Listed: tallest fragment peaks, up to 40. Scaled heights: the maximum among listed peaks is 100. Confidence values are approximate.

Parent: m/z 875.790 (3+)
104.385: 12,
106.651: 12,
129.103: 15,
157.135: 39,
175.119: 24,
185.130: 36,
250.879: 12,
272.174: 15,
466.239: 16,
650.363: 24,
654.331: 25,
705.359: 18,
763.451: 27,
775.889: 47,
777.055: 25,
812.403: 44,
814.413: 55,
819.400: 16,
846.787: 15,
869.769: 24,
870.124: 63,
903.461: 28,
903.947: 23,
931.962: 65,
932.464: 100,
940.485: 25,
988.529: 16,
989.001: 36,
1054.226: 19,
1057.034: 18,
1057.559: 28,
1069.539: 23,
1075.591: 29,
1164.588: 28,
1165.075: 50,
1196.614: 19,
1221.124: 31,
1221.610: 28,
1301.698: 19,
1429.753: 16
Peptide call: AIIGGTHLGPASPEQQQKTMEYLR
Confidence: secure
Formula: C114H185N33O36S
Calculated monoisotopic mass: 2624.3381 Da
Intensity explained: 65%
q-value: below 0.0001
Protein: Metallo-beta-lactamase super protein (DEACI_0683, A0A8S0WLJ8)
Location: 215-238
Measured neutral mass: 2624.348 Da
Matched peaks: y16++ isotope at 932.464 | y16++ at 931.962 | p-NH3+++ at 870.124 | y22+++ at 814.413 | y12++ at 775.889 | y6 at 812.403 | a2 at 157.135 | b2 at 185.130 | y22++ at 1221.124 | b12 at 1075.591 | y21++ at 1164.588 | y15++ at 903.461 | b8 at 763.451 | y10-NH3++ at 654.331 | y1 at 175.119 | b7 at 650.363 | y9 at 1196.614 | b14 at 1301.698 | y18++ at 1057.034 | b15 at 1429.753 | y13++ at 819.400

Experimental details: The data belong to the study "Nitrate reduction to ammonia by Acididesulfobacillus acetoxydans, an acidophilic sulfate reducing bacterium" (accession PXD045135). The sample derives from Acididesulfobacillus acetoxydans. Sample conditions: strain: DSM 29876; material: cells; medium: anoxic basal medium with glycerol and yeast extract; time: mid-exponential phase; treatment: nitrate as electron acceptor (20 mM nitrate). Proteolysis: trypsin. Fragmentation was carried out by HCD, with Orbitrap Exploris 480 as the instrument.